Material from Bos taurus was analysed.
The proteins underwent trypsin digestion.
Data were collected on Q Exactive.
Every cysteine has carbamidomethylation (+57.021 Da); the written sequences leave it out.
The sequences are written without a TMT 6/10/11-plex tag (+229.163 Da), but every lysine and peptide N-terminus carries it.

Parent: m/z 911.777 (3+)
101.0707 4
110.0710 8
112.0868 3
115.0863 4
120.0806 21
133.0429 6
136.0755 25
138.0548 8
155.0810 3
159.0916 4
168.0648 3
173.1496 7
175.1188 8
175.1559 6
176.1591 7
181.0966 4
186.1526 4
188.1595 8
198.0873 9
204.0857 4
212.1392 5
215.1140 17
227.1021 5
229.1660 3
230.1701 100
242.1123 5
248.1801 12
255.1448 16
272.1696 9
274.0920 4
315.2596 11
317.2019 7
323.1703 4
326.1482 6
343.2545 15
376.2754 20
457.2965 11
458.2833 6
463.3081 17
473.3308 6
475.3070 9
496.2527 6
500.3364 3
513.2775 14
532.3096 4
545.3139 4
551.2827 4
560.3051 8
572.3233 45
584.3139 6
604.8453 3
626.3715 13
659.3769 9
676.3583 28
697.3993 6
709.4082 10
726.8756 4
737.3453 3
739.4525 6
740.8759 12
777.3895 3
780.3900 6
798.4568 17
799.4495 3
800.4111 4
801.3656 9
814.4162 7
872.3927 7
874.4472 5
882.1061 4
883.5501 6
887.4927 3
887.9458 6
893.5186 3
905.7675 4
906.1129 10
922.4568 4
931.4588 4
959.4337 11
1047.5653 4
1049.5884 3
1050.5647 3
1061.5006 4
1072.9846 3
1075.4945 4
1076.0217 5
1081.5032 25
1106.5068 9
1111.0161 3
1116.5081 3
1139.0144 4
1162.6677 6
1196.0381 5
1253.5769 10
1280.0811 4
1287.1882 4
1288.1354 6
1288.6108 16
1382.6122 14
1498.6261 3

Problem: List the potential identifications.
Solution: INN[Deamidated]CKFDEFFSAGCAPGSPR
Reliability: 0.95
Next best: none found

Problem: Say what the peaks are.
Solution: tag ion at 230.17; b3 at 572.32; b7 2+ at 676.36; y17 2+ at 1081.50; immonium F at 120.08; y2-NH3 at 255.14; b1 at 343.25; y13 at 1382.61; y5 at 513.28; b8 2+ at 740.88; a1 at 315.26; b2 at 457.30; y10 at 959.43; y12 at 1253.58; prec-NH3 3+ at 906.11; y11 at 1106.51; y2 at 272.17; y8 at 801.37; y1 at 175.12; y9 at 872.39; b9 2+ at 814.42; y5-NH3 at 496.25; int. N[Deamidated]CKF at 780.39; y6 at 584.31; b10 2+ at 887.95; immonium C(cam) at 133.04; int. PGS at 242.11; y19 2+ at 1196.04; y18 2+ at 1139.01; b5 2+ at 545.31; b11 2+ at 931.46; b11-H2O 2+ at 922.46; b14 2+ at 1075.49; prec-H2O 3+ at 905.77; b15 2+ at 1111.02; immonium R-NH3 at 112.09; y17-NH3 2+ at 1072.98

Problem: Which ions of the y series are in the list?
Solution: y1, y2, y5, y6, y8, y9, y10, y11, y12, y13, y17, y18 and y19.